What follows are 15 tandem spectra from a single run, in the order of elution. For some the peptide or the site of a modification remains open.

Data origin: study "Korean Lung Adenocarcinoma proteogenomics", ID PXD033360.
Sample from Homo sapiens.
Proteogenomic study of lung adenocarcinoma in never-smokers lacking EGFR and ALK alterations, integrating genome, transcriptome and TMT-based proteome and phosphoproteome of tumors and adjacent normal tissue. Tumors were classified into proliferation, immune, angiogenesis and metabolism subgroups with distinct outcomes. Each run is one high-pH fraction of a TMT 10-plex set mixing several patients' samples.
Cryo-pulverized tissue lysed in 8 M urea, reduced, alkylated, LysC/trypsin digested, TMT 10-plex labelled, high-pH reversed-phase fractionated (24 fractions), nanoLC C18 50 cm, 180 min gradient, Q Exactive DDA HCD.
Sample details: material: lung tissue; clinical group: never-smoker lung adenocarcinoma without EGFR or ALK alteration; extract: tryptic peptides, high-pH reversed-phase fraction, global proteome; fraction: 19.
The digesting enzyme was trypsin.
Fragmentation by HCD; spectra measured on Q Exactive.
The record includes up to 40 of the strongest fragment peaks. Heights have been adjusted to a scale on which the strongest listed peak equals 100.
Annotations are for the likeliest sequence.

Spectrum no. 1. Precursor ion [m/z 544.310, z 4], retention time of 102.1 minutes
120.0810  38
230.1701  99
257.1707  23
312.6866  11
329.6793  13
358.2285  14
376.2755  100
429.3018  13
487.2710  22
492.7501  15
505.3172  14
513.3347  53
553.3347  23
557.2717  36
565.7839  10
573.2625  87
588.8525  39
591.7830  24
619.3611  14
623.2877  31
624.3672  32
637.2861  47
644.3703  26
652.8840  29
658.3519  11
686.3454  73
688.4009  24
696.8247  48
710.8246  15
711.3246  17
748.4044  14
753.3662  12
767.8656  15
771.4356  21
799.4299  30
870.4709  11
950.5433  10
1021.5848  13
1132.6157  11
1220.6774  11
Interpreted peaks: 376.2755 y1+ +K(tmt), 505.3172 y2+ +E, 619.3611 y3+ +N, 748.4044 y4+ +E, 553.3347 y5++ +K(tmt), 588.8525 y6++ +A, 652.8840 y7++ +Q, 688.4009 y8++ +A, 573.2625 b5+, 686.3454 b6+ +I, 799.4299 b7+ +L, 870.4709 b8+ +A, 644.3703 y7-NH3++, 658.3519 a6+, 771.4356 a7+, 429.3018 int. AK(tmt), 230.1701 whole tag
Assignment: ASREEILAQAK(tmt)ENEK(tmt) [99%]

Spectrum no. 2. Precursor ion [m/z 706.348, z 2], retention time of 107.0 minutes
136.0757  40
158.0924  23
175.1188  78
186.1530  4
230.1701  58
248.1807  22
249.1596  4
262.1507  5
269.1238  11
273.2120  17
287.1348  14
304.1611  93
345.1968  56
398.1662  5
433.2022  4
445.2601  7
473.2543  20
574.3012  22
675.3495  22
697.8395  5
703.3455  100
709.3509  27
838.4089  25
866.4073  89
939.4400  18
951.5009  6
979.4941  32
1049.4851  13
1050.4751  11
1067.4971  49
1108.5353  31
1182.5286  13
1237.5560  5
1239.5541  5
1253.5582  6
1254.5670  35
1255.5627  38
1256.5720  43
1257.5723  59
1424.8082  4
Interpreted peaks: 175.1188 y1+ +R, 304.1611 y2+ +E, 433.2022 y3+ +E, 709.3509 y5+ +YL, 939.4400 y7+ +TE, 1067.4971 y8+ +Q, 345.1968 b1+ +(tmt)-D, 473.2543 b2+ +Q, 574.3012 b3+ +T, 703.3455 b4+ +E, 866.4073 b5+ +Y, 979.4941 b6+ +L, 1108.5353 b7+ +E, 158.0924 y1-NH3+, 287.1348 y2-NH3+, 1049.4851 y8-H2O+, 1050.4751 y8-NH3+, 445.2601 a2+, 675.3495 a4+, 838.4089 a5+, 951.5009 a6+, 697.8395 p-NH3++, 136.0757 immonium Y, 230.1701 whole tag
Assignment: (tmt)-DQTEYLEER [99%]

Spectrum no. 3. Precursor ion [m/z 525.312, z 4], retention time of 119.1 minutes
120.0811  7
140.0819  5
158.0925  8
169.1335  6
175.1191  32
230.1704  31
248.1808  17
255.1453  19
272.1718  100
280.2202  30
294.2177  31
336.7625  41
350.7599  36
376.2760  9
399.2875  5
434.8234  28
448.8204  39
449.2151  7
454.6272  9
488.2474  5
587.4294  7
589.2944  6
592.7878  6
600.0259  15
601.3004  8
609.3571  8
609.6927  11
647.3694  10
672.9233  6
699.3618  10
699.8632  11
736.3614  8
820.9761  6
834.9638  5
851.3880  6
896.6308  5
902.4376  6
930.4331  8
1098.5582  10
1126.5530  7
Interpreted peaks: 175.1191 y1+ +R, 272.1718 y2+ +P, 488.2474 y4+ +SE, 589.2944 y5+ +T, 736.3614 y6+ +F, 851.3880 y7+ +D, 601.3004 y10++ +PPR, 699.3618 y12++ +PV, 587.4294 b1+ +(tmt)-K(tmt), 294.2177 b1++, 350.7599 b2++ +I, 399.2875 b3++ +P, 896.6308 b4+ +V, 448.8204 b4++, 454.6272 b8+++, 609.3571 b12+++, 158.0925 y1-NH3+, 255.1453 y2-NH3+, 592.7878 y10-NH3++, 672.9233 b8-NH3++, 120.0811 immonium F, 230.1704 whole tag, 609.6927 b12+++ isotope, 699.8632 y12++ isotope
Assignment: (tmt)-K(tmt)IPVPPRDFTSEPR as its M+1 isotope [99%]

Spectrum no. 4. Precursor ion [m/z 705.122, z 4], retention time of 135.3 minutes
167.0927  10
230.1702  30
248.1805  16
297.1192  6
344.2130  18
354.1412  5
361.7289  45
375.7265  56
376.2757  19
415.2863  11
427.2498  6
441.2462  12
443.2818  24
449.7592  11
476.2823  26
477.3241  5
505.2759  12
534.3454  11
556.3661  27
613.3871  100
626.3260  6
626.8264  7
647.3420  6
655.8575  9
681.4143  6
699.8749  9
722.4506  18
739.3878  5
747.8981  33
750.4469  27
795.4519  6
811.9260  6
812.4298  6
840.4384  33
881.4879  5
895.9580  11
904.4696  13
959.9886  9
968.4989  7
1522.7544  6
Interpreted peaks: 376.2757 y1+ +K(tmt), 477.3241 y2+ +T, 534.3454 y3+ +G, 681.4143 y4+ +F, 795.4519 y5+ +N, 476.2823 y6++ +R, 655.8575 y9++ +PFD, 747.8981 y11++ +PS, 811.9260 y13++ +GA, 840.4384 y14++ +G, 904.4696 y15++ +Q, 968.4989 y16++ +Q, 344.2130 b1+ +(tmt)-N, 443.2818 b2+ +V, 556.3661 b3+ +L, 613.3871 b4+ +G, 750.4469 b5+ +H, 375.7265 b5++, 881.4879 b6+ +M, 441.2462 b6++, 505.2759 b7++ +Q, 626.3260 b10++ +QGG, 647.3420 y9-NH3++, 739.3878 y11-NH3++, 895.9580 y15-NH3++, 959.9886 y16-NH3++, 415.2863 a2+, 722.4506 a5+, 230.1702 whole tag, 626.8264 b10++ isotope, 812.4298 y13++ isotope
Assignment: (tmt)-NVLGHMQQGGAPSPFDRNFGTK(tmt) as its M+1 isotope [99%]

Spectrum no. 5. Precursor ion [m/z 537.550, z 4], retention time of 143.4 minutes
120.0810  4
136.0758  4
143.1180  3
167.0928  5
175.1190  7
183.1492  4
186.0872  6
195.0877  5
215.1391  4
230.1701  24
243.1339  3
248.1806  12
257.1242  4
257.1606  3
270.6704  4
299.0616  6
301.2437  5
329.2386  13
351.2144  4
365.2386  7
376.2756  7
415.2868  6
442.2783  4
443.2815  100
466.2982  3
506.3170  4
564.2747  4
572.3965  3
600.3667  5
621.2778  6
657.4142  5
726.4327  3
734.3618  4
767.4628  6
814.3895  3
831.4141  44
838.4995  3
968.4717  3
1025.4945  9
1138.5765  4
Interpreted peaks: 175.1190 y1+ +R, 621.2778 y6+, 734.3618 y7+ +L, 831.4141 y8+ +P, 968.4717 y9+ +H, 1025.4945 y10+ +G, 1138.5765 y11+ +L, 329.2386 b1+ +(tmt)-V, 443.2815 b2+ +N, 767.4628 b6+, 838.4995 b7+ +A, 814.3895 y8-NH3+, 301.2437 a1+, 415.2868 a2+, 167.0928 int. GH-CO, 186.0872 int. GGA, 195.0877 int. GH, 230.1701 whole tag
Assignment: (tmt)-VNPLGGAVALGHPLGC(cam)TGAR as its M+1 isotope [99%]

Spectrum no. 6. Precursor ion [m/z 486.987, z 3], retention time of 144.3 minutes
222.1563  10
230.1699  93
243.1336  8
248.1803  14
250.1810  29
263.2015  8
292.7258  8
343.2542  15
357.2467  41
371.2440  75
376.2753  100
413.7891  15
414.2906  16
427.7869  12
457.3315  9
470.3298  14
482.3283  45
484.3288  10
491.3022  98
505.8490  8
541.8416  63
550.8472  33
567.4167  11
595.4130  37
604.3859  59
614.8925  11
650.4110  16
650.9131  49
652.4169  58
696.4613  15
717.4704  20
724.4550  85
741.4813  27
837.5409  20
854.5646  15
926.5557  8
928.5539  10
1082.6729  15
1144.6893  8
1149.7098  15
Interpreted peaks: 376.2753 y1+ +K(tmt), 491.3022 y2+ +D, 604.3859 y3+ +I, 717.4704 y4+ +I, 343.2542 b1+ +(tmt)-L, 250.1810 b2++ +R, 741.4813 b4+ +LE, 371.2440 b4++, 854.5646 b5+ +I, 427.7869 b5++, 484.3288 b6++ +I, 1082.6729 b7+ +D, 541.8416 b7++, 482.3283 b2-NH3+, 595.4130 b3-NH3+, 724.4550 b4-NH3+, 837.5409 b5-NH3+, 243.1336 int. LE, 230.1699 whole tag
Assignment: (tmt)-LRLEIIDK(tmt) as its M+1 isotope [99%]

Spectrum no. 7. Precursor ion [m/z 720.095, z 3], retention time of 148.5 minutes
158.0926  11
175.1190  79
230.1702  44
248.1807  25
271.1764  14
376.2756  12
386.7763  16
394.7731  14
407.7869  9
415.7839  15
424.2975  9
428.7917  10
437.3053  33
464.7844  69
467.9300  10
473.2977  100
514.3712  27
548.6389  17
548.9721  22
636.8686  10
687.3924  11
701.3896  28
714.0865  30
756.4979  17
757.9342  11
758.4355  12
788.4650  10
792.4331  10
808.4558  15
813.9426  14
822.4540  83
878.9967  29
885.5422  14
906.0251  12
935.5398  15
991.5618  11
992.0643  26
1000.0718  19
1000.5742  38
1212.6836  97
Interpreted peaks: 175.1190 y1+ +R, 514.3712 y4+ +ILL, 756.4979 y6+ +IE, 885.5422 y7+ +E, 1212.6836 y10+ +PTE, 415.7839 b3++ +(tmt)-SK(tmt)R, 473.2977 b4++ +D, 636.8686 b7++ +PTE, 701.3896 b8++ +E, 757.9342 b9++ +I, 822.4540 b10++ +E, 878.9967 b11++ +I, 935.5398 b12++ +L, 158.0926 y1-NH3+, 271.1764 y2-NH3+, 464.7844 b4-NH3++, 813.9426 b10-NH3++, 714.0865 p-NH3+++, 230.1702 whole tag, 758.4355 b9++ isotope
Assignment: (tmt)-SK(tmt)RDPTEEIEILLR as its M+1 isotope [99%]

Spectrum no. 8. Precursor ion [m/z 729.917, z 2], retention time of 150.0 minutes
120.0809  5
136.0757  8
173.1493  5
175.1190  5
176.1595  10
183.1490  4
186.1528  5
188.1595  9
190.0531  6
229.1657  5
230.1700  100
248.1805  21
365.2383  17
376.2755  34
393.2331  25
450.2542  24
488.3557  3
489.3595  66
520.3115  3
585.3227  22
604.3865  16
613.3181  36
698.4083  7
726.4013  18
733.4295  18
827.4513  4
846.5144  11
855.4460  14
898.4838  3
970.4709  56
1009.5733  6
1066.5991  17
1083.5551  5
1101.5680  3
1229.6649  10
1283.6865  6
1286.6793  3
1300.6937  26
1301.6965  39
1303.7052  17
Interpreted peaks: 376.2755 y1+ +K(tmt), 489.3595 y2+ +L, 604.3865 y3+ +D, 733.4295 y4+ +E, 846.5144 y5+ +I, 1009.5733 y6+ +Y, 1066.5991 y7+ +G, 393.2331 b1+ +(tmt)-Y, 450.2542 b2+ +G, 613.3181 b3+ +Y, 726.4013 b4+ +I, 855.4460 b5+ +E, 970.4709 b6+ +D, 1083.5551 b7+ +L, 365.2383 a1+, 585.3227 a3+, 698.4083 a4+, 827.4513 a5+, 136.0757 immonium Y, 230.1700 whole tag
Assignment: (tmt)-YGYIEDLK(tmt) [99%]

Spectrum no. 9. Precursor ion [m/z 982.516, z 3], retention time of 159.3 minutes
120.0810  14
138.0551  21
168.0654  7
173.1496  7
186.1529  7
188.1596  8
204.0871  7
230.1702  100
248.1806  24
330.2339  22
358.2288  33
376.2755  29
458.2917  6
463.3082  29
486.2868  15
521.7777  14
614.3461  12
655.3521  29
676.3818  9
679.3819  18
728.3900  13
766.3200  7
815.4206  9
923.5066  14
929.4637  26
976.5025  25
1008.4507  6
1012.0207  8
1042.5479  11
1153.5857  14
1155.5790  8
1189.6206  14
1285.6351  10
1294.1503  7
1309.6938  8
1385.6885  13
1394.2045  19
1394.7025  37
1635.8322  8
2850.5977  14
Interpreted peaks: 376.2755 y1+ +K(tmt), 463.3082 y2+ +S, 679.3819 y4+ +SE, 923.5066 y6+ +ML, 1309.6938 y9+ +RTE, 655.3521 y9++, 1294.1503 y20++, 358.2288 b1+ +(tmt)-Q, 486.2868 b2+ +Q, 614.3461 b3+ +Q, 728.3900 b4+ +N, 815.4206 b5+ +S, 929.4637 b6+ +N, 1042.5479 b7+ +I, 1189.6206 b8+ +F, 1635.8322 b12+, 1285.6351 y20-NH3++, 330.2339 a1+, 458.2917 a2+, 976.5025 p-NH3+++, 120.0810 immonium F, 230.1702 whole tag
Assignment: (tmt)-QQQNSNIFFLADRTEMLSESK(tmt) as its M+1 isotope [99%]

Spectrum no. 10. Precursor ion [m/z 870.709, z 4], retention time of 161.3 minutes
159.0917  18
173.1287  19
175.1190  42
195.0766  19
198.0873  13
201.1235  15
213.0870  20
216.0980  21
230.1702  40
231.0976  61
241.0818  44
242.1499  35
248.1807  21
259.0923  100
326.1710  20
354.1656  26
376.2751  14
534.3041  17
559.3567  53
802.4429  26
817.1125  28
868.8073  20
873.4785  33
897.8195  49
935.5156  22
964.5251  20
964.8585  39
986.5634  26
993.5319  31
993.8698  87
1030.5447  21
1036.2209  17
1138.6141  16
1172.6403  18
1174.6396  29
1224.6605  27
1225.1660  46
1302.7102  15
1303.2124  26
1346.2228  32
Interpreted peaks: 175.1190 y1+ +R, 559.3567 y5+, 802.4429 y7+ +NE, 873.4785 y8+ +A, 986.5634 y9+ +L, 1172.6403 y10+ +W, 159.0917 immonium W, 230.1702 whole tag
Assignment: (tmt)-EEIQSSISGVTAAYNREQLWLANEGLITR as its M+2 isotope [45%]; or (tmt)-EEIQSSISGVTAAYN(deam)REQLWLANEGLITR as its M+1 isotope [10%]
A deamidated peptide is hard to tell from a heavier isotope of the unmodified one.

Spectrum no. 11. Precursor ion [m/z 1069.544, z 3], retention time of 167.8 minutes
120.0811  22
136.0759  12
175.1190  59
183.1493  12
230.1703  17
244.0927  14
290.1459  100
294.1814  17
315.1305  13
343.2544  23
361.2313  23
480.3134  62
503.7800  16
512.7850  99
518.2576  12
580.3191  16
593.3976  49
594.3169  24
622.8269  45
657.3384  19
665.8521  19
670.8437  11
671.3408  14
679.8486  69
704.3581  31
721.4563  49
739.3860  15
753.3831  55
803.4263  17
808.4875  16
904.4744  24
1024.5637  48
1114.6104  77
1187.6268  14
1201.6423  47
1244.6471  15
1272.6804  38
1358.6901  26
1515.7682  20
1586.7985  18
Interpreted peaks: 175.1190 y1+ +R, 290.1459 y2+ +D, 518.2576 y4+ +ID, 704.3581 y6+ +SV, 803.4263 y7+ +V, 904.4744 y8+ +T, 1114.6104 y10+ +PL, 1201.6423 y11+ +S, 1272.6804 y12+ +A, 1515.7682 y14+ +NE, 1586.7985 y15+ +A, 343.2544 b1+ +(tmt)-L, 480.3134 b2+ +H, 593.3976 b3+ +L, 721.4563 b4+ +Q, 361.2313 b4++, 808.4875 b5+ +S, 1024.5637 b7+ +TD, 512.7850 b7++, 1187.6268 b8+ +Y, 594.3169 b8++, 1244.6471 b9+ +G, 622.8269 b9++, 1358.6901 b10+ +N, 679.8486 b10++, 753.3831 b11++ +F, 503.7800 b7-H2O++, 670.8437 b10-H2O++, 671.3408 b10-NH3++, 244.0927 int. NE, 315.1305 int. ANE, 120.0811 immonium F, 136.0759 immonium Y, 230.1703 whole tag
Assignment: (tmt)-LHLQSTDYGNFLANEASPLTVSVIDDR as its M+2 isotope [90%]

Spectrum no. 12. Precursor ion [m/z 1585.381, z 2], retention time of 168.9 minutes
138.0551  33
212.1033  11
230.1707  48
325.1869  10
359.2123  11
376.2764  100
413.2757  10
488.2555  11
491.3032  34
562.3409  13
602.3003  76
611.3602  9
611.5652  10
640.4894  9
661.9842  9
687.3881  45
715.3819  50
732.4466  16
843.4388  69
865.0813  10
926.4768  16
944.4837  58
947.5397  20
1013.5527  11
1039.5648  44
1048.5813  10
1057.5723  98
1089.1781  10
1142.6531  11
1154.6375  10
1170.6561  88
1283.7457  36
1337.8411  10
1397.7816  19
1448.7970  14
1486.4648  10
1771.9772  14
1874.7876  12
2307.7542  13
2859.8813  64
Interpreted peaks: 376.2764 y1+ +K(tmt), 491.3032 y2+ +D, 562.3409 y3+ +A, 732.4466 y5+ +GL, 947.5397 y7+ +SQ, 1048.5813 y8+ +T, 1771.9772 y15+, 359.2123 b1+ +(tmt)-E, 488.2555 b2+ +E, 602.3003 b3+ +N, 715.3819 b4+ +I, 843.4388 b5+ +Q, 944.4837 b6+ +T, 1057.5723 b7+ +L, 1170.6561 b8+ +L, 1283.7457 b9+ +I, 1397.7816 b10+ +N, 926.4768 b6-H2O+, 1039.5648 b7-H2O+, 687.3881 a4+, 212.1033 int. NP, 325.1869 int. INP, 230.1707 whole tag
Assignment: (tmt)-EENIQTLLINPNIATVQTSQGLADK(tmt) as its M+1 isotope [99%]

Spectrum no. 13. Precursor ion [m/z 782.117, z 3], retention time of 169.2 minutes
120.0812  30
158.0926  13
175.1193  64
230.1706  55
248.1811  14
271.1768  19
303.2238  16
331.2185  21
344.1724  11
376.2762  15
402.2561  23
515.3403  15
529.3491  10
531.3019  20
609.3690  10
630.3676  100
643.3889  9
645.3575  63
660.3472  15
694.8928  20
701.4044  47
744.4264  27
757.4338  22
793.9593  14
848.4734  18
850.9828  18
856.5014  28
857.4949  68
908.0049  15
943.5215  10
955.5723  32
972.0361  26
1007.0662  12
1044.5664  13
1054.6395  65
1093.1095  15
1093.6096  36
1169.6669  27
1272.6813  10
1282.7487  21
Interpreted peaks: 175.1193 y1+ +R, 529.3491 y5+, 643.3889 y6+ +N, 757.4338 y7+ +N, 856.5014 y8+ +V, 955.5723 y9+ +V, 1054.6395 y10+ +V, 1169.6669 y11+ +D, 1282.7487 y12+ +I, 857.4949 y16++, 1007.0662 y19++ +ALD, 331.2185 b1+ +(tmt)-T, 402.2561 b2+ +A, 515.3403 b3+ +L, 630.3676 b4+ +D, 701.4044 b5+ +A, 848.4734 b6+ +F, 531.3019 b8++ +GR, 645.3575 b10++ +ID, 694.8928 b11++ +V, 744.4264 b12++ +V, 793.9593 b13++ +V, 850.9828 b14++ +N, 908.0049 b15++ +N, 943.5215 b16++ +A, 972.0361 b17++ +G, 158.0926 y1-NH3+, 271.1768 y2-NH3+, 1044.5664 b8-NH3+, 1272.6813 b10-NH3+, 303.2238 a1+, 120.0812 immonium F, 230.1706 whole tag
Assignment: (tmt)-TALDAFGRIDVVVNNAGILR as its M+1 isotope [99%]

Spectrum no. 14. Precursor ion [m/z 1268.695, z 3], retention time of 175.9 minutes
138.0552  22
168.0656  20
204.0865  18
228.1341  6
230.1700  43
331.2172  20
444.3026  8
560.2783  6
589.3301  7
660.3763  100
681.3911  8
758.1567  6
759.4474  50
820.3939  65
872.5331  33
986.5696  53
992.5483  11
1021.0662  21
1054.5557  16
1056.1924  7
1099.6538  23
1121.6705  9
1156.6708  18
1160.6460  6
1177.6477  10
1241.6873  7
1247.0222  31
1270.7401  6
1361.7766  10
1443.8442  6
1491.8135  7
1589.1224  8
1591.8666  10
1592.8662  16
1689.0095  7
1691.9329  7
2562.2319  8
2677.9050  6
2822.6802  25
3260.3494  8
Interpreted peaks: 560.2783 y6+, 820.3939 y8+ +PY, 1177.6477 y9+ +K(tmt), 589.3301 y9++, 1361.7766 y11+ +AL, 681.3911 y11++, 1591.8666 y13+ +TE, 331.2172 b1+ +(tmt)-T, 444.3026 b2+ +I, 660.3763 b4+ +TD, 759.4474 b5+ +V, 872.5331 b6+ +I, 986.5696 b7+ +N, 1099.6538 b8+ +I, 1156.6708 b9+ +G, 1247.0222 p-CH4SO+++, 228.1341 int. IN, 230.1700 whole tag, 1592.8662 y13+ isotope
Assignment: (tmt)-TITDVINIGIGGSDLGPLM(ox)VTEALK(tmt)PYSSGGPR as its M+1 isotope [75%]; or (tmt)-TITDVINIGIGGSDLGP(ox)LMVTEALK(tmt)PYSSGGPR as its M+1 isotope [15%]
These differ only in where the modification sits.

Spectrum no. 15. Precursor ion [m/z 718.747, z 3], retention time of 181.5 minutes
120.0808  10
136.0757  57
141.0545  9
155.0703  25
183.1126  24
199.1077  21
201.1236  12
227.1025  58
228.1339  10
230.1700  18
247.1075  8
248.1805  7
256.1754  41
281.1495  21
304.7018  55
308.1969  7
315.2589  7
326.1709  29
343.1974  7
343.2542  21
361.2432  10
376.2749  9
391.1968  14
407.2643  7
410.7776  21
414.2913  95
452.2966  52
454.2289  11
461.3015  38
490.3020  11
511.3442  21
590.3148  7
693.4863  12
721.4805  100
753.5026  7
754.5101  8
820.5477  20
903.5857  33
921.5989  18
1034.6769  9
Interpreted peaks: 281.1495 y2+ +YV, 343.2542 b1+ +(tmt)-L, 414.2913 b2+ +A, 511.3442 b3+ +P, 721.4805 b5+ +PL, 820.5477 b6+ +V, 921.5989 b7+ +T, 1034.6769 b8+ +L, 391.1968 y3-H2O+, 903.5857 b7-H2O+, 315.2589 a1+, 693.4863 a5+, 183.1126 int. VT-H2O, 199.1077 int. EP-CO, 201.1236 int. VT, 227.1025 int. EP, 228.1339 int. VQ, 308.1969 int. PPL, 326.1709 int. PEV, 407.2643 int. PPLV, 454.2289 int. PEVQ, 136.0757 immonium Y, 230.1700 whole tag
Assignment: (tmt)-LAPPLVTLLSGEPEVQYV [90%]